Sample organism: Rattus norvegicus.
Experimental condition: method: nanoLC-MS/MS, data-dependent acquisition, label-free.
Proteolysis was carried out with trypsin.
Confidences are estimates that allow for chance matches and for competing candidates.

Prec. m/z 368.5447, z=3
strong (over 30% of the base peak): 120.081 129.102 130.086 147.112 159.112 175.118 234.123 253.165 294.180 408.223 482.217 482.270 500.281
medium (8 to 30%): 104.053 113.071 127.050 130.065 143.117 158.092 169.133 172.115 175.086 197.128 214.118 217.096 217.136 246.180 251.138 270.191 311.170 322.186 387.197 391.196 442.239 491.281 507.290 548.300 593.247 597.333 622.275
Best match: KIPGNSNFVK
Chance of being right: 0.80
Measured neutral mass: 1102.612 Da
Fragment assignments:
- imm(F), 120.081
- y_1-H2O, 129.102
- y_1-NH3, 130.086
- y_1, 147.112
- y_3++, 197.128
- y_2, 246.180
- y_4, 507.290
- b_6, 597.333